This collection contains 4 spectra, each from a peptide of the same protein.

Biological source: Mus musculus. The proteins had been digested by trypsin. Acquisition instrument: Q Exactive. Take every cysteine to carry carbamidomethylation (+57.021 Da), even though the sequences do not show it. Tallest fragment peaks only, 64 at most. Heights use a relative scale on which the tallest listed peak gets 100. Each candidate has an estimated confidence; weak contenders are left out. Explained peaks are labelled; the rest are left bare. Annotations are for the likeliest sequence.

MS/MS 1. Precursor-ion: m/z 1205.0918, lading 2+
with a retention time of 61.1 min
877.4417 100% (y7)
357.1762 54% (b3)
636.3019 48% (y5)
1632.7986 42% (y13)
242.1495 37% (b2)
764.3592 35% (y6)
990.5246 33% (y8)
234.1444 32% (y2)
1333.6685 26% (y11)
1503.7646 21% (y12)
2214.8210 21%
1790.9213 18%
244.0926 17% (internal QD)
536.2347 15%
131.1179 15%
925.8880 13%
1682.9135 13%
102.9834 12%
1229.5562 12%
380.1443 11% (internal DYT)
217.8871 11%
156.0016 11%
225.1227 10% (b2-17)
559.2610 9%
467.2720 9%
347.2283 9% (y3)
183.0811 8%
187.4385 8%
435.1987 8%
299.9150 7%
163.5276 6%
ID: LQDYTGVEK(+42.01)DEVILQCEISK
Conf.: firm, 99%

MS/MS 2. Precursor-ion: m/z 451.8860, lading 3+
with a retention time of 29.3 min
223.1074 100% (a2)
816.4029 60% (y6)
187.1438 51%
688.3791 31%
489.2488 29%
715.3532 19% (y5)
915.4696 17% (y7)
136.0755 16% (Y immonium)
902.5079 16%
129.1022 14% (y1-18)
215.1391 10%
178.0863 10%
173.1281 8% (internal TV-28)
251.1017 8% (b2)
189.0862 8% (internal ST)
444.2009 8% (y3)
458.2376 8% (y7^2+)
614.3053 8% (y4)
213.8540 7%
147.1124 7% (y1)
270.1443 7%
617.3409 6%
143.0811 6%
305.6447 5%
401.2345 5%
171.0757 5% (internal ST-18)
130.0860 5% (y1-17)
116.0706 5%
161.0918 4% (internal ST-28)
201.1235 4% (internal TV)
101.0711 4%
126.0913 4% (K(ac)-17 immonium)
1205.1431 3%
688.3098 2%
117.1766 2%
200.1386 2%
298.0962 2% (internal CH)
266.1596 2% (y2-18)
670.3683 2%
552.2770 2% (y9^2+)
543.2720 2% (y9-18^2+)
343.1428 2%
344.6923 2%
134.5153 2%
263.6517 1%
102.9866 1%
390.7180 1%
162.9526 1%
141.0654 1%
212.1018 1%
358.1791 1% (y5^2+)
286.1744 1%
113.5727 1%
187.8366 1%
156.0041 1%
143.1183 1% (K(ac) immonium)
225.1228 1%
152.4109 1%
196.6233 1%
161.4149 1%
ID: SYSTVTTK(+42.01)CHK
Conf.: firm, 99%

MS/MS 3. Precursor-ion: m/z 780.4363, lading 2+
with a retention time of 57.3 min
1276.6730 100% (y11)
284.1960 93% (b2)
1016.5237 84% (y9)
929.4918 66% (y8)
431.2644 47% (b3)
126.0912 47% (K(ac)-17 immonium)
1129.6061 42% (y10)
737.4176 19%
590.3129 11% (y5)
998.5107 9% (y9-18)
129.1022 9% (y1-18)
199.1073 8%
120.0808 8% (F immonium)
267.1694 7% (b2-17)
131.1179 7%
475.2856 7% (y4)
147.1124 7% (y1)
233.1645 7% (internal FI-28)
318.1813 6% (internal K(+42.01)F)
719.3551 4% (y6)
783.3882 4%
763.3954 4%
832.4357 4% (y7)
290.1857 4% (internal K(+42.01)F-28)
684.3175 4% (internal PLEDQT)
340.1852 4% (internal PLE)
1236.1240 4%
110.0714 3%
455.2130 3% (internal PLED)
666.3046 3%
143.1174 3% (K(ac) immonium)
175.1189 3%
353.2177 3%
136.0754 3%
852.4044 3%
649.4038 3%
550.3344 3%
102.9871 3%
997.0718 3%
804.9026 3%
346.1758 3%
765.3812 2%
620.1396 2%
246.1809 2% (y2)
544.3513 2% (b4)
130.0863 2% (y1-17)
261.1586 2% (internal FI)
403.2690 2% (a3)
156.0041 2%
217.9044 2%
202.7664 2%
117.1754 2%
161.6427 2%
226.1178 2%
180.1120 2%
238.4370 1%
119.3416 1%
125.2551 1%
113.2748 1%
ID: LK(+42.01)FISPLEDQTVK
Conf.: firm, 99%

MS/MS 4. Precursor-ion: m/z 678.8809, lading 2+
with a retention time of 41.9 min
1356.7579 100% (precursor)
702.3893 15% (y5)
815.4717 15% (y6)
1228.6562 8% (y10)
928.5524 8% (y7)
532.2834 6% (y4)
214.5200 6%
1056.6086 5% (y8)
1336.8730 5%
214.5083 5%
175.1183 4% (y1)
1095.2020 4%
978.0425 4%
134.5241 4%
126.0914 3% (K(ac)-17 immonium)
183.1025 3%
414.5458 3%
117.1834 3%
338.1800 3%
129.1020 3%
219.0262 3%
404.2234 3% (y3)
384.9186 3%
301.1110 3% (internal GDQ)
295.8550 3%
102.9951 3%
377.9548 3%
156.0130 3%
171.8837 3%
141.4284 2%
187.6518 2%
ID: KGDQILK(+42.01)QTQR
Conf.: firm, 99%

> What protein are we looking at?
Titin (Ttn, A2ASS6).